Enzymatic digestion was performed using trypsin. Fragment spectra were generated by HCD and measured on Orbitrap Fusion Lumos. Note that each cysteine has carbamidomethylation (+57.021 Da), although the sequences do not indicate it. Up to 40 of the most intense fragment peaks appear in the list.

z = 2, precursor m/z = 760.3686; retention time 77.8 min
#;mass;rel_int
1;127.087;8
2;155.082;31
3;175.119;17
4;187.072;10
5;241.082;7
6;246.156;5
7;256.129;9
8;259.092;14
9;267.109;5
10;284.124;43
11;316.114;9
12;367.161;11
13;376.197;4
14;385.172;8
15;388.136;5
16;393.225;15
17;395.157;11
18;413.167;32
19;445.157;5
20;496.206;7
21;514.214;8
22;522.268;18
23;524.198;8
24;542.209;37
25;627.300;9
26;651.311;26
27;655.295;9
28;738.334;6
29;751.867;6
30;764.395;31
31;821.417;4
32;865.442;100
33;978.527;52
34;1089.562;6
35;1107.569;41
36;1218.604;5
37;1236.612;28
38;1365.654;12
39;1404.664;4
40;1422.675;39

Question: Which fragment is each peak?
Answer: 175.119 is y1 +R; 246.156 is y2 +A; 393.225 is y3 +F; 522.268 is y4 +E; 651.311 is y5 +E; 764.395 is y6 +I; 865.442 is y7 +T; 978.527 is y8 +I; 1107.569 is y9 +E; 1236.612 is y10 +E; 1365.654 is y11 +E; 1422.675 is y12 +G; 155.082 is b2 +PG; 284.124 is b3 +E; 413.167 is b4 +E; 542.209 is b5 +E; 655.295 is b6 +I; 376.197 is y3-NH3; 1089.562 is y9-H2O; 1218.604 is y10-H2O; 1404.664 is y12-H2O; 395.157 is b4-H2O; 524.198 is b5-H2O; 738.334 is b7-H2O; 127.087 is a2; 256.129 is a3; 385.172 is a4; 514.214 is a5; 627.300 is a6; 187.072 is internal GE; 241.082 is internal EE-H2O; 259.092 is internal EE; 316.114 is internal GEE; 388.136 is internal EEE; 445.157 is internal GEEE

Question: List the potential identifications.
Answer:
1) PGEEEITIEEFAR - 99%

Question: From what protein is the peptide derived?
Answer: Methionine--tRNA ligase (metG, Q2RMF2), residues 542 to 554.

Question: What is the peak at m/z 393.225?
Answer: At m/z 393.225 the ion is y3, which denotes the last 3 residues (FAR), charge 1+.